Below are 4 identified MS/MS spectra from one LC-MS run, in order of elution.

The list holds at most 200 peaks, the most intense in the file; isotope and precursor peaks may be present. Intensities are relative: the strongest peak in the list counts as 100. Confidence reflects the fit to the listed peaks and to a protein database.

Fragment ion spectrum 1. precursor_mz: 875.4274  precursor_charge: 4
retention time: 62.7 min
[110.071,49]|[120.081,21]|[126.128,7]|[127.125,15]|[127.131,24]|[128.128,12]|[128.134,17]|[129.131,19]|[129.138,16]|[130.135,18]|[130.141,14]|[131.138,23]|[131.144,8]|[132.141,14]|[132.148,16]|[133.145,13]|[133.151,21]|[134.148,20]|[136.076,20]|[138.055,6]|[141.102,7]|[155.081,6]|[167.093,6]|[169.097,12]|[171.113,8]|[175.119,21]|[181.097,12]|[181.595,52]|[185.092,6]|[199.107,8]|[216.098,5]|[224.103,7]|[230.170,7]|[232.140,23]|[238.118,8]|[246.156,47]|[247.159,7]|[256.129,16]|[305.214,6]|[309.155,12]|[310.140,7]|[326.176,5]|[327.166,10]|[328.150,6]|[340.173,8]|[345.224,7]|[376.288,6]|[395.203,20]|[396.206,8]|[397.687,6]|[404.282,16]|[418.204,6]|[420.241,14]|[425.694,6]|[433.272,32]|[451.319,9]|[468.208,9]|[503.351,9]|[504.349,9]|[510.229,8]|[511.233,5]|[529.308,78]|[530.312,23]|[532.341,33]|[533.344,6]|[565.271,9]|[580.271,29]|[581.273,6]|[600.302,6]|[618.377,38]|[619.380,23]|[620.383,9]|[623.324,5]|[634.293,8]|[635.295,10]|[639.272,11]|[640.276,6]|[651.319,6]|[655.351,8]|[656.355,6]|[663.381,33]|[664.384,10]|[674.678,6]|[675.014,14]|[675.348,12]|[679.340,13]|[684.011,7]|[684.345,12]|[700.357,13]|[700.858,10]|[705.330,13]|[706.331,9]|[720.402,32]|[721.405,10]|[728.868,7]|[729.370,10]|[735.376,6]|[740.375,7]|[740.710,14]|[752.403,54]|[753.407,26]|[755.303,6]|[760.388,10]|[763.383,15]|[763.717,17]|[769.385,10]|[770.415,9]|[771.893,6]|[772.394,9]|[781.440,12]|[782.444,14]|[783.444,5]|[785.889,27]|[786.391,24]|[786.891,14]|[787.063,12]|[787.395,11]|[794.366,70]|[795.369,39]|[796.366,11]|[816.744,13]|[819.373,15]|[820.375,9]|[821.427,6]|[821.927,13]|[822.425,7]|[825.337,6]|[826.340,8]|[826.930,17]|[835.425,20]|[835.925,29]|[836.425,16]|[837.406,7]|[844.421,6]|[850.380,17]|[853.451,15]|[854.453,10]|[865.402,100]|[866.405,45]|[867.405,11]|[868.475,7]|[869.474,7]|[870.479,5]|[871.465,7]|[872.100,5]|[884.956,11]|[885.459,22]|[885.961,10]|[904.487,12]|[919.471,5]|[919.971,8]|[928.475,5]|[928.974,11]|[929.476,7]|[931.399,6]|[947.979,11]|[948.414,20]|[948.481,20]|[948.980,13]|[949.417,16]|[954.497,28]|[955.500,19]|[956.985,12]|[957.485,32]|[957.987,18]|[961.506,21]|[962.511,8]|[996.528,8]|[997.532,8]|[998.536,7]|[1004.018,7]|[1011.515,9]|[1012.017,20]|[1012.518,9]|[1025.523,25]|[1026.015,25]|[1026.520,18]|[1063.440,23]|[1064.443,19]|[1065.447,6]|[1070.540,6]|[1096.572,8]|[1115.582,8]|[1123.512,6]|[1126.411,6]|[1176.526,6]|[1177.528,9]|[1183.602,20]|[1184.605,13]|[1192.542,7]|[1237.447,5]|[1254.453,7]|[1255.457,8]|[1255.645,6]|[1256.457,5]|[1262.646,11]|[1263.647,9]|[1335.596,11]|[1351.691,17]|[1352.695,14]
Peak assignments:
175.119 → y1 +R
232.140 → y2 +G
345.224 → y3 +L
529.308 → y5 +PS
850.380 → y8 +PGS(+79.97)
425.694 → y8++
1123.512 → y11 +ATT
433.272 → b1 +(+304.21)-Q
532.341 → b2 +V
663.381 → b3 +M
720.402 → b4 +G
904.487 → b6 +PS
961.506 → b7 +G
1115.582 → b9 +PG
1262.646 → b10 +F
700.357 → b11++ +H
728.868 → b12++ +G
785.889 → b13++ +N
835.425 → b14++ +V
884.956 → b15++ +V
928.475 → b16++ +S
956.985 → b17++ +G
1025.523 → b18++ +H
684.011 → b18+++
655.351 → y7-H3PO4
752.403 → y8-H3PO4
853.451 → y9-H3PO4
954.497 → y10-H3PO4
1096.572 → y12-H3PO4
1177.528 → y12-NH3
1183.602 → y13-H3PO4
1335.596 → y14-NH3
1351.691 → y15-H3PO4
919.471 → b16-H2O++
947.979 → b17-H2O++
504.349 → a2
141.102 → PA-CO internal
155.081 → GP internal
169.097 → PA internal
171.113 → LG internal
181.097 → TP-H2O internal
185.092 → PS internal
199.107 → TP internal
238.118 → PAS-H2O internal
256.129 → PAS internal
327.166 → PASA internal
110.071 → immonium H
120.081 → immonium F
305.214 → whole tag
126.128 → reporter
127.125 → reporter
127.131 → reporter
128.128 → reporter
128.134 → reporter
129.131 → reporter
129.138 → reporter
130.135 → reporter
130.141 → reporter
131.138 → reporter
131.144 → reporter
132.141 → reporter
132.148 → reporter
133.145 → reporter
133.151 → reporter
134.148 → reporter
530.312 → y5 M+1
533.344 → b2 M+1
656.355 → y7-H3PO4 M+1
664.384 → b3 M+1
684.345 → b18+++ M+1
700.858 → b11++ M+1
721.405 → b4 M+1
729.370 → b12++ M+1
753.407 → y8-H3PO4 M+1
786.391 → b13++ M+1
786.891 → b13++ M+2
787.395 → b13++ M+3
835.925 → b14++ M+1
836.425 → b14++ M+2
854.453 → y9-H3PO4 M+1
885.459 → b15++ M+1
885.961 → b15++ M+2
919.971 → b16-H2O++ M+1
928.974 → b16++ M+1
929.476 → b16++ M+2
948.481 → b17-H2O++ M+1
948.980 → b17-H2O++ M+2
955.500 → y10-H3PO4 M+1
962.511 → b7 M+1
1184.605 → y13-H3PO4 M+1
1263.647 → b10 M+1
1352.695 → y15-H3PO4 M+1
Likeliest peptide: (+304.21)-QVMGPSGPGFHGNVVSGHPASAATTPGS(+79.97)PSLGR [98%]
Error: -0.9 ppm; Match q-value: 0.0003

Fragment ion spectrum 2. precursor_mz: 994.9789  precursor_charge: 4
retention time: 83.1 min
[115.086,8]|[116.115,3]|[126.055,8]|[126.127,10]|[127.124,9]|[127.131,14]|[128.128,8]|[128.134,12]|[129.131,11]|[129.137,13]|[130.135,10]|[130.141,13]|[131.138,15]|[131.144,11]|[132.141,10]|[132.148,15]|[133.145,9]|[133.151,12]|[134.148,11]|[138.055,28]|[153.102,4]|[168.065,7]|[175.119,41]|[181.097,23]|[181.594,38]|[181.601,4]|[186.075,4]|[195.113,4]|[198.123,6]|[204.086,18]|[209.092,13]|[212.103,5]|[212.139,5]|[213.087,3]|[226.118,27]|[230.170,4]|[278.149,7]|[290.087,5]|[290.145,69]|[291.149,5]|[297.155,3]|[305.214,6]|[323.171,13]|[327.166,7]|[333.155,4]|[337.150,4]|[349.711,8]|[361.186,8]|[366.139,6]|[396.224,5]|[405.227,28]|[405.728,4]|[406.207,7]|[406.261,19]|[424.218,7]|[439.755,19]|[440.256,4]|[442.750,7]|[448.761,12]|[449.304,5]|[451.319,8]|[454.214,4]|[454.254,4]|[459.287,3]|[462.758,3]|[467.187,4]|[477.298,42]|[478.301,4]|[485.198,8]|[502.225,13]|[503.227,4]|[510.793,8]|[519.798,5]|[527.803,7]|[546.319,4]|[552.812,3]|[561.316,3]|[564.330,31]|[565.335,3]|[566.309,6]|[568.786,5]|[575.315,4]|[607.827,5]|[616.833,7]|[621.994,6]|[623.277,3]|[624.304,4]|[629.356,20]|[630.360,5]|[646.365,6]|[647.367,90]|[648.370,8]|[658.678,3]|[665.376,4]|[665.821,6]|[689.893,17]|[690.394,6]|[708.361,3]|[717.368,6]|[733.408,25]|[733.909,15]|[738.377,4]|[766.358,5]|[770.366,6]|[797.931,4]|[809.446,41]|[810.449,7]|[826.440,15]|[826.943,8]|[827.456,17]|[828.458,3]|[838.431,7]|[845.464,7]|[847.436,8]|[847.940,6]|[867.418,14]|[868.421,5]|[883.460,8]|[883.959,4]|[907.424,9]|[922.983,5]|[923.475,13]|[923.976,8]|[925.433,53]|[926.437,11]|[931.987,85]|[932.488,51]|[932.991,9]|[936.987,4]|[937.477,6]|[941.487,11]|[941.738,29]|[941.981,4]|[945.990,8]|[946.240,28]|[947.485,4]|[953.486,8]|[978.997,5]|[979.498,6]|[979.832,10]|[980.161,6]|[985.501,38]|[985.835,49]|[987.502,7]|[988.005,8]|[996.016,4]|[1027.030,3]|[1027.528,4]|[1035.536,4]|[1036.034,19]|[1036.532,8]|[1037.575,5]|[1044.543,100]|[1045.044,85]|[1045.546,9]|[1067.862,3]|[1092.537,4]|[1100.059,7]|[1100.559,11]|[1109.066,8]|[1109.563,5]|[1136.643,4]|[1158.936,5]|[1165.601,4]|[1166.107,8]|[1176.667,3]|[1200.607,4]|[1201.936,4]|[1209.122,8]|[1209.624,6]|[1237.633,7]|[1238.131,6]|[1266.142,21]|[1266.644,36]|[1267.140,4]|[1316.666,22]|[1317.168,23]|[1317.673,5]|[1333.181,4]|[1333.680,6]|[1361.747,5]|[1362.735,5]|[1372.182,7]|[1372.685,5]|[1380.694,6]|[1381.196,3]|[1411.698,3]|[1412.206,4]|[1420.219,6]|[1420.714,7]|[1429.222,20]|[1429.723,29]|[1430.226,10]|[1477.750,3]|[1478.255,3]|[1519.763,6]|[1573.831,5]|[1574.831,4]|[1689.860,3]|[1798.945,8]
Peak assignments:
175.119 → y1 +R
290.145 → y2 +D
502.225 → y4 +PD
442.750 → y7++ +IIR
527.803 → y9++ +AV
689.893 → y12++ +PQV
733.408 → y13++ +S
797.931 → y14++ +E
826.440 → y15++ +G
883.460 → y16++ +N
931.987 → y17++ +P
1044.543 → y19++ +PQ
1109.066 → y20++ +E
1165.601 → y21++ +L
1209.122 → y22++ +S
1237.633 → y23++ +G
1266.142 → y24++ +G
1316.666 → y25++ +T
1380.694 → y26++ +Q
1429.222 → y27++ +P
1477.750 → y28++ +P
985.501 → y28+++
406.261 → b1 +(+304.21)-T
477.298 → b2 +A
564.330 → b3 +S
485.198 → y4-NH3
1037.575 → y9-NH3
1136.643 → y10-NH3
1361.747 → y12-NH3
922.983 → y17-H2O++
923.475 → y17-NH3++
987.502 → y18-NH3++
1035.536 → y19-H2O++
1036.034 → y19-NH3++
1100.059 → y20-H2O++
1100.559 → y20-NH3++
1200.607 → y22-NH3++
1372.182 → y26-NH3++
1420.219 → y27-H2O++
459.287 → b2-H2O
546.319 → b3-H2O
647.367 → b4-H3PO4
925.433 → b6-H3PO4
449.304 → a2
195.113 → PP internal
198.123 → PQ-CO internal
212.103 → PN internal
213.087 → PD internal
226.118 → PQ internal
323.171 → PPQ internal
327.166 → PQT internal
396.224 → PQVA internal
424.218 → PPQT internal
623.277 → PQPNGE internal
305.214 → whole tag
126.127 → reporter
127.124 → reporter
127.131 → reporter
128.128 → reporter
128.134 → reporter
129.131 → reporter
129.137 → reporter
130.135 → reporter
130.141 → reporter
131.138 → reporter
131.144 → reporter
132.141 → reporter
132.148 → reporter
133.145 → reporter
133.151 → reporter
134.148 → reporter
291.149 → y2 M+1
478.301 → b2 M+1
503.227 → y4 M+1
565.335 → b3 M+1
648.370 → b4-H3PO4 M+1
690.394 → y12++ M+1
733.909 → y13++ M+1
826.943 → y15++ M+1
883.959 → y16++ M+1
923.976 → y17-NH3++ M+1
926.437 → b6-H3PO4 M+1
932.488 → y17++ M+1
932.991 → y17++ M+2
985.835 → y28+++ M+1
988.005 → y18-NH3++ M+1
1036.532 → y19-NH3++ M+1
1045.044 → y19++ M+1
1045.546 → y19++ M+2
1109.563 → y20++ M+1
1166.107 → y21++ M+1
1209.624 → y22++ M+1
1238.131 → y23++ M+1
1266.644 → y24++ M+1
1267.140 → y24++ M+2
1317.168 → y25++ M+1
1317.673 → y25++ M+2
1372.685 → y26-NH3++ M+1
1381.196 → y26++ M+1
1420.714 → y27-H2O++ M+1
1429.723 → y27++ M+1
1430.226 → y27++ M+2
1478.255 → y28++ M+1
Likeliest peptide: (+304.21)-TAST(+79.97)PT(+79.97)PPQTGGSLEPQPNGESPQVAVIIRPDDR [95%]
Error: -1.9 ppm; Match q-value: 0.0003

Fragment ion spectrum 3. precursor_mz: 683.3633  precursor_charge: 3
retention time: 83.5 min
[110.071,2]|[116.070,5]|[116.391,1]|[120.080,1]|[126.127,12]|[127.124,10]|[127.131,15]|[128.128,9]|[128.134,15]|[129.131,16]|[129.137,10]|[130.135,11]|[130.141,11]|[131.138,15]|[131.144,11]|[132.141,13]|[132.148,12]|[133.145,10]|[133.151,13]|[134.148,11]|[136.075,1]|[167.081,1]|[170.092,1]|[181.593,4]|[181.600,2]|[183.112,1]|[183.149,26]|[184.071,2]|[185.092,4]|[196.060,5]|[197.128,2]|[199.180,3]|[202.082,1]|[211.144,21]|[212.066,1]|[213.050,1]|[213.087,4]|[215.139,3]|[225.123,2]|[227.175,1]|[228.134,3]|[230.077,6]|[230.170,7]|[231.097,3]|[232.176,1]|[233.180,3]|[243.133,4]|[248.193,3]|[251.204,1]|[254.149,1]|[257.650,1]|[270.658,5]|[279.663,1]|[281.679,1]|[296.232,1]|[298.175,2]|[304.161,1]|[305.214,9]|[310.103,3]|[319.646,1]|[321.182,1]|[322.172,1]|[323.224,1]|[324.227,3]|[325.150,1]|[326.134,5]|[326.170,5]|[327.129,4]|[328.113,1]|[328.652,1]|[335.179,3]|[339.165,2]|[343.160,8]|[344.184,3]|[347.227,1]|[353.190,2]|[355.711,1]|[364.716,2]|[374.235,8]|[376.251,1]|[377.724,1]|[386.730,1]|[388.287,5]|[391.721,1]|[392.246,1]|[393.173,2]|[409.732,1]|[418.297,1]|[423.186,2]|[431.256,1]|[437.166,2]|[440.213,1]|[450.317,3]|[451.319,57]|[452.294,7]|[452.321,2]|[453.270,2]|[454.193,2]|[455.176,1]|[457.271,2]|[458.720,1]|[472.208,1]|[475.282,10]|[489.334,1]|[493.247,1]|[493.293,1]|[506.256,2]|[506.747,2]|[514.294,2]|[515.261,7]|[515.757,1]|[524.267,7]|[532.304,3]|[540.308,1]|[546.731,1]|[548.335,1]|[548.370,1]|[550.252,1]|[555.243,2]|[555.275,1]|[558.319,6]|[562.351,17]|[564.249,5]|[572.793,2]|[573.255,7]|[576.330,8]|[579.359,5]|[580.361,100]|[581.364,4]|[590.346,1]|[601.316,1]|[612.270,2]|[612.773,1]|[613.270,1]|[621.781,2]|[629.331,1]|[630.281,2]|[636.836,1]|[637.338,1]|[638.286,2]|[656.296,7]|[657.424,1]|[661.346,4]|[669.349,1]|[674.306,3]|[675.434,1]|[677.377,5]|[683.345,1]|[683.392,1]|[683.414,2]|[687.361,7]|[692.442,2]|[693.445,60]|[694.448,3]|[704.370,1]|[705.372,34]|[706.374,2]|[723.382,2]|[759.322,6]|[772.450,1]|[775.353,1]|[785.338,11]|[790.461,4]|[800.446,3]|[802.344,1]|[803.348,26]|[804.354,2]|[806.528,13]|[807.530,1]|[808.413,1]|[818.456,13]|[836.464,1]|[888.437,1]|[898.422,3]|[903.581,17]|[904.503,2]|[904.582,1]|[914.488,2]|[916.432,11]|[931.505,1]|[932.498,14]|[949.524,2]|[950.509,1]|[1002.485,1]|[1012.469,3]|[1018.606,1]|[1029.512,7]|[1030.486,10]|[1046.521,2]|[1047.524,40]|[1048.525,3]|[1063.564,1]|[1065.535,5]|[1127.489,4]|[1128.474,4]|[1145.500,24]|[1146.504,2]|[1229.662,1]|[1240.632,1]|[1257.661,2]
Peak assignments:
451.319 → y1 +K(+304.21)
580.361 → y2 +E
693.445 → y3 +I
347.227 → y3++
806.528 → y4 +L
903.581 → y5 +P
452.294 → y5++
1018.606 → y6 +D
472.208 → b1 +(+304.21)-S(+79.97)
573.255 → b2 +T
674.306 → b3 +T
803.348 → b4 +E
916.432 → b5 +L
1145.500 → b7 +ND
562.351 → y2-H2O
281.679 → y2-H2O++
675.434 → y3-H2O
558.319 → y7-NH3++
475.282 → b2-H3PO4
555.243 → b2-H2O
576.330 → b3-H3PO4
656.296 → b3-H2O
705.372 → b4-H3PO4
785.338 → b4-H2O
818.456 → b5-H3PO4
898.422 → b5-H2O
932.498 → b6-H3PO4
1012.469 → b6-H2O
1047.524 → b7-H3PO4
1127.489 → b7-H2O
1128.474 → b7-NH3
1257.661 → b9-H3PO4
775.353 → a4
888.437 → a5
183.149 → PL-CO internal
185.092 → DP-CO internal
199.180 → LI-CO internal
202.082 → ND-CO internal
211.144 → PL internal
213.087 → DP internal
215.139 → EL-CO internal
225.123 → EL-H2O internal
227.175 → LI internal
228.134 → LN internal
230.077 → ND internal
231.097 → TE internal
243.133 → EL internal
324.227 → PLI internal
326.170 → DPL internal
327.129 → NDP internal
343.160 → LND internal
440.213 → LNDP internal
453.270 → PLIE internal
305.214 → whole tag
126.127 → reporter
127.124 → reporter
127.131 → reporter
128.128 → reporter
128.134 → reporter
129.131 → reporter
129.137 → reporter
130.135 → reporter
130.141 → reporter
131.138 → reporter
131.144 → reporter
132.141 → reporter
132.148 → reporter
133.145 → reporter
133.151 → reporter
134.148 → reporter
452.321 → y1 M+1
581.364 → y2 M+1
694.448 → y3 M+1
706.374 → b4-H3PO4 M+1
804.354 → b4 M+1
807.530 → y4 M+1
904.582 → y5 M+1
1048.525 → b7-H3PO4 M+1
1146.504 → b7 M+1
Likeliest peptide: (+304.21)-S(+79.97)TTELNDPLIEK(+304.21) [95%]
Error: -2.7 ppm; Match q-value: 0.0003

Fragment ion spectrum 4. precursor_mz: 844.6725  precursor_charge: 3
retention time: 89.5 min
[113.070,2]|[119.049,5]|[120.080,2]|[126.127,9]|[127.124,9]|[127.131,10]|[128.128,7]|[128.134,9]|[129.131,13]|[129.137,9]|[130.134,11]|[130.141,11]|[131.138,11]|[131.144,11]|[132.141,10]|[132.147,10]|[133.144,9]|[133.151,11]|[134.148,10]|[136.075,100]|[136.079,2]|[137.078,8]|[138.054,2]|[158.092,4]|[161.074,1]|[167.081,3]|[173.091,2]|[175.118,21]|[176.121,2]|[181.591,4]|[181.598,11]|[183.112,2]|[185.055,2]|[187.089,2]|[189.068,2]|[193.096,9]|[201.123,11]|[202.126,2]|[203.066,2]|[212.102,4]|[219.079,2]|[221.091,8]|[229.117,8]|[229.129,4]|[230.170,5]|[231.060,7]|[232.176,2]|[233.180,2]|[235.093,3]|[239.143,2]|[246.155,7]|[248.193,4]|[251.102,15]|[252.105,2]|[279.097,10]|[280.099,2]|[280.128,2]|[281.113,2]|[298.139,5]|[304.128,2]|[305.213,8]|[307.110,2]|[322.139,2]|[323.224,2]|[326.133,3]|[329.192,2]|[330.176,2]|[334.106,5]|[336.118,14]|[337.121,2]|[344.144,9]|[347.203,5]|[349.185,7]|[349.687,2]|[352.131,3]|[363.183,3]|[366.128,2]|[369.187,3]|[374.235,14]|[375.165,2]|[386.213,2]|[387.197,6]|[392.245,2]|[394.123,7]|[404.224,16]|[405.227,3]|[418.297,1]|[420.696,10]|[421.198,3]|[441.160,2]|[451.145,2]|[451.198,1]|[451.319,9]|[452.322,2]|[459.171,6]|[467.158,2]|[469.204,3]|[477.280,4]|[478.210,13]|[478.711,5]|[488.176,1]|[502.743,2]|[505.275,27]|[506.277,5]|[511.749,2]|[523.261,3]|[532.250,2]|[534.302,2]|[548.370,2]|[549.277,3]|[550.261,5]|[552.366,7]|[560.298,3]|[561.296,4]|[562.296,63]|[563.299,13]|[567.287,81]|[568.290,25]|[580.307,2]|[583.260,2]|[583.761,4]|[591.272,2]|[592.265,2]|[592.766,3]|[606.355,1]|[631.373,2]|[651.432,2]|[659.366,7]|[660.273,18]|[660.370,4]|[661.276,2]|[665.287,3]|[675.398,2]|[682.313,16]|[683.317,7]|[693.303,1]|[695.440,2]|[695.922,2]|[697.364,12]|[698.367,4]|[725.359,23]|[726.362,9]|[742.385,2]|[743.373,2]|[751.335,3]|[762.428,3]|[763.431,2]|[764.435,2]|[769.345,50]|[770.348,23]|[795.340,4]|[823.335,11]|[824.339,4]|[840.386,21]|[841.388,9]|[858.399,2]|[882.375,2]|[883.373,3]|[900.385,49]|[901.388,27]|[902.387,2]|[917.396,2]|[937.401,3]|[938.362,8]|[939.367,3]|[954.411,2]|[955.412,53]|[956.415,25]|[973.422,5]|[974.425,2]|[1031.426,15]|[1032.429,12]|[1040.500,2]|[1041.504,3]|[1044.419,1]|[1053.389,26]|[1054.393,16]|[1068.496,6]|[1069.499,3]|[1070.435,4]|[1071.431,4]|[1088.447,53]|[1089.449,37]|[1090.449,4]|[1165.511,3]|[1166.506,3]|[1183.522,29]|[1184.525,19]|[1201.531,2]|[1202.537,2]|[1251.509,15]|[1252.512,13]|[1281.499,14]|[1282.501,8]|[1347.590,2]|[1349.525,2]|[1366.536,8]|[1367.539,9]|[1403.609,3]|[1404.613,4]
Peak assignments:
175.118 → y1 +R
246.155 → y2 +A
347.203 → y3 +T
404.224 → y4 +G
567.287 → y5 +Y
682.313 → y6 +D
769.345 → y7 +S
900.385 → y8 +M
1031.426 → y9 +M
1088.447 → y10 +G
1251.509 → y11 +Y
1366.536 → y12 +D
660.273 → b3 +(+304.21)-S(+79.97)MG
823.335 → b4 +Y
938.362 → b5 +D
1053.389 → b6 +D
1281.499 → b8 +LD
158.092 → y1-NH3
229.129 → y2-NH3
329.192 → y3-H2O
330.176 → y3-NH3
386.213 → y4-H2O
387.197 → y4-NH3
549.277 → y5-H2O
550.261 → y5-NH3
665.287 → y6-NH3
751.335 → y7-H2O
882.375 → y8-H2O
1070.435 → y10-H2O
505.275 → b2-H3PO4
562.296 → b3-H3PO4
725.359 → b4-H3PO4
840.386 → b5-H3PO4
955.412 → b6-H3PO4
1068.496 → b7-H3PO4
1183.522 → b8-H3PO4
1403.609 → b10-H3PO4
795.340 → a4
161.074 → MG-CO internal
173.091 → TA internal
185.055 → SD-H2O internal
189.068 → MG internal
193.096 → GY-CO internal
201.123 → DL-CO internal
203.066 → SD internal
219.079 → MS internal
221.091 → GY internal
229.117 → DL internal
231.060 → DD internal
251.102 → YD-CO internal
279.097 → YD internal
304.128 → YGT-H2O internal
322.139 → YGT internal
334.106 → MSD internal
336.118 → GYD internal
344.144 → DDL internal
352.131 → MGY internal
366.128 → SDY internal
394.123 → YDD internal
451.145 → GYDD internal
459.171 → DDLD internal
467.158 → MGYD internal
136.075 → immonium Y
305.213 → whole tag
126.127 → reporter
127.124 → reporter
127.131 → reporter
128.128 → reporter
128.134 → reporter
129.131 → reporter
129.137 → reporter
130.134 → reporter
130.141 → reporter
131.138 → reporter
131.144 → reporter
132.141 → reporter
132.147 → reporter
133.144 → reporter
133.151 → reporter
134.148 → reporter
137.078 → immonium Y M+1
176.121 → y1 M+1
202.126 → DL-CO internal M+1
252.105 → YD-CO internal M+1
280.099 → YD internal M+1
337.121 → GYD internal M+1
405.227 → y4 M+1
506.277 → b2-H3PO4 M+1
563.299 → b3-H3PO4 M+1
568.290 → y5 M+1
661.276 → b3 M+1
683.317 → y6 M+1
726.362 → b4-H3PO4 M+1
770.348 → y7 M+1
824.339 → b4 M+1
841.388 → b5-H3PO4 M+1
901.388 → y8 M+1
902.387 → y8 M+2
939.367 → b5 M+1
956.415 → b6-H3PO4 M+1
1032.429 → y9 M+1
1054.393 → b6 M+1
1069.499 → b7-H3PO4 M+1
1071.431 → y10-H2O M+1
1089.449 → y10 M+1
1090.449 → y10 M+2
1184.525 → b8-H3PO4 M+1
1252.512 → y11 M+1
1282.501 → b8 M+1
1367.539 → y12 M+1
1404.613 → b10-H3PO4 M+1
Likeliest peptide: (+304.21)-S(+79.97)MGYDDLDYGMMSDYGTAR [99%]
Error: -2.4 ppm

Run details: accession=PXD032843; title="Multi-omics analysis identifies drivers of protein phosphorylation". This one is from Mus musculus. The sample: strain: Collaborative Cross strains (mixed in multiplex); material: heart; treatment: fasted 6 hours; extract: Fe-NTA phosphopeptide enrichment; multiplexed samples: male and female mice of 58 Collaborative Cross strains plus pooled reference. The peptides come from proteins digested with trypsin. How were the ions fragmented? By HCD.